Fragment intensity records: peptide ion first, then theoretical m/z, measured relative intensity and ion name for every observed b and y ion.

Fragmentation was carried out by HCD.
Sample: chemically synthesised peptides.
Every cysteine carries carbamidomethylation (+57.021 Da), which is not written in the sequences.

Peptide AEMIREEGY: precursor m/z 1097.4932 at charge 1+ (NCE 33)
859.398: 100 (b7);
897.413: 100 (y7);
332.127: 85 (b3);
601.313: 62 (b5);
201.087: 45 (b2);
653.289: 20 (y5);
445.212: 16 (b4);
730.355: 16 (b6)

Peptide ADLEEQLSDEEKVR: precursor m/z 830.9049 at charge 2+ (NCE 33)
862.427: 100 (y7);
975.511: 64 (y8);
1103.569: 38 (y9);
1232.612: 37 (y10);
300.155: 33 (b3);
660.367: 30 (y5);
429.198: 23 (b4);
775.394: 22 (y6);
175.119: 21 (y1);
737.873: 18 (y12++);
402.282: 16 (y3);
558.241: 16 (b5);
1361.654: 14 (y11);
531.325: 13 (y4);
274.187: 11 (y2);
616.810: 11 (y10++);
681.331: 11 (y11++);
686.299: 11 (b6);
187.071: 9 (b2);
799.383: 6 (b7);
795.386: 5 (y13++);
552.288: 4 (y9++);
431.717: 2 (y7++);
488.259: 2 (y8++);
1474.738: 2 (y12);
1486.691: 1 (b13)

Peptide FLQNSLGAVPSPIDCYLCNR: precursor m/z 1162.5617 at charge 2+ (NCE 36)
1394.619: 100 (y11);
885.371: 52 (y6);
1493.688: 14 (y12);
1621.746: 14 (y14);
1210.534: 12 (y9);
261.160: 11 (b2);
175.119: 10 (y1);
389.218: 10 (b3);
1000.398: 9 (y7);
449.193: 8 (y3);
562.277: 8 (y4);
725.340: 8 (y5);
289.162: 7 (y2);
590.293: 6 (b5);
1297.566: 5 (y10);
1564.725: 4 (y13);
1821.862: 3 (y16);
503.261: 2 (b4)